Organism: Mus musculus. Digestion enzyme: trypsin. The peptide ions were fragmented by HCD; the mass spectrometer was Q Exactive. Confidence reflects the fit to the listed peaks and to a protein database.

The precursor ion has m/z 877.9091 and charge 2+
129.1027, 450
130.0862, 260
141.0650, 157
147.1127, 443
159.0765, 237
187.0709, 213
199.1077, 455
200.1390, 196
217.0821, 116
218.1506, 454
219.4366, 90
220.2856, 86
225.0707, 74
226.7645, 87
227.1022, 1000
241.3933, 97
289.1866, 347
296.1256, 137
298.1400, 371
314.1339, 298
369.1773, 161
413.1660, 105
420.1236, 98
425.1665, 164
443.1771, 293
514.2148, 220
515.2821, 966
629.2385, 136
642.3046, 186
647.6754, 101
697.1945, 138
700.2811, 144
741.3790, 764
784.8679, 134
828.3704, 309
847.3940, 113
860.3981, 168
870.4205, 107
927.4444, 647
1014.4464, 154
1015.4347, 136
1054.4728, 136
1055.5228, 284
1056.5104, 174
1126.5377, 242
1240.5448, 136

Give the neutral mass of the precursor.
Applying (m/z − 1.00728) × 2 yields 1753.804 Da.

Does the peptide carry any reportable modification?
No modification to report.

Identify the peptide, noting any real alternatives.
{"GEPESEAKGEPEPEAAK": "99%"}

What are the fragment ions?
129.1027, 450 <y1-H2O>
130.0862, 260 <y1-NH3>
141.0650, 157 <unknown>
147.1127, 443 <y1>
159.0765, 237 <a2>
187.0709, 213 <b2>
199.1077, 455 <int(EP-CO)>
200.1390, 196 <y2-H2O>
217.0821, 116 <int(ES)>
218.1506, 454 <y2>
219.4366, 90 <unknown>
220.2856, 86 <unknown>
225.0707, 74 <unknown>
226.7645, 87 <unknown>
227.1022, 1000 <int(EP)>
241.3933, 97 <unknown>
289.1866, 347 <y3>
296.1256, 137 <int(PES-H2O)>
298.1400, 371 <int(PEA)>
314.1339, 298 <int(PES)>
369.1773, 161 <int(PEAA)>
413.1660, 105 <b4>
420.1236, 98 <unknown>
425.1665, 164 <unknown>
443.1771, 293 <int(EPES)>
514.2148, 220 <int(PESEA)>
515.2821, 966 <y5>
629.2385, 136 <b6>
642.3046, 186 <int(PESEAK)>
647.6754, 101 <unknown>
697.1945, 138 <unknown>
700.2811, 144 <b7>
741.3790, 764 <y7>
784.8679, 134 <y15^2>
828.3704, 309 <b8>
847.3940, 113 <unknown>
860.3981, 168 <unknown>
870.4205, 107 <y8>
927.4444, 647 <y9>
1014.4464, 154 <b10>
1015.4347, 136 <unknown>
1054.4728, 136 <unknown>
1055.5228, 284 <y10>
1056.5104, 174 <unknown>
1126.5377, 242 <unknown>
1240.5448, 136 <b12>

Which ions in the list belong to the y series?
y1, y2, y3, y5, y7, y8, y9, y10 and y15.

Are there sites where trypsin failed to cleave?
The number of missed sites is 1: after K8.

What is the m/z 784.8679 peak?
The ion y15^2 gives the peak at m/z 784.8679; it corresponds to the last 15 residues (PESEAKGEPEPEAAK), charge 2+.

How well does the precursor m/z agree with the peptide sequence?
Calculated m/z 877.9076 implies an error of +1.7 ppm.